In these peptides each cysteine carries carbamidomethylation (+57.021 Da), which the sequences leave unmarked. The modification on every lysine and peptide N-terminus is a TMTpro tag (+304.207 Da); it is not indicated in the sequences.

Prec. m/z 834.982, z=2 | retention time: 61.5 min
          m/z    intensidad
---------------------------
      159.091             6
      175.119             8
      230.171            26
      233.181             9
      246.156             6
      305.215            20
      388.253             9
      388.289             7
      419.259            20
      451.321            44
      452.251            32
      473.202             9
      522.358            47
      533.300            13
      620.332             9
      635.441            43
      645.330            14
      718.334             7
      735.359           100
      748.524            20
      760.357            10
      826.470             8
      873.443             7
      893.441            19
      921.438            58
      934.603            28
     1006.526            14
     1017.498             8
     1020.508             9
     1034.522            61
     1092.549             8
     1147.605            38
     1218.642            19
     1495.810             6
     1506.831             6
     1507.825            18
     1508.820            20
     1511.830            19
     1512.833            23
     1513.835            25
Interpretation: NNSDWLLAK
Chance of being right: 99%
Mods: only the fixed ones | Formula: C63[13C]14H123N15[15N]4O21 | Calculated mass: 1667.9492 Da | Bonds covered: 8 of 8 | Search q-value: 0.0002 | From protein: NAD-capped RNA hydrolase NUDT12 (NUDT12, Q9BQG2) | Position in protein: 134-142
Peak identities: immonium W (159.091), whole tag (305.215), b1 (419.259), y1 (451.321), y2 (522.358), b2 (533.300), b3 (620.332), y3 (635.441), b4-NH3 (718.334), b4 (735.359), y4 (748.524), prec-NH3++ (826.470), a5 (893.441), b5 (921.438), y5 (934.603), a6 (1006.526), b6-NH3 (1017.498), b6 (1034.522), b7 (1147.605), b8 (1218.642)
Probable second peptide in the scan: M[Oxidation]PPYDEQTQAFIDAAQEAR [z=3] - y1 (175.119), y2 (246.156), y6 (645.330), y7 (760.357), y8 (873.443), y9 (1020.508)

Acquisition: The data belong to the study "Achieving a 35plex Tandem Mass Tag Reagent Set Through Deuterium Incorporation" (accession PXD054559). Organism: Homo sapiens. Recorded for this sample: material: cells. Proteins were digested with trypsin. Peptide fragmentation: HCD.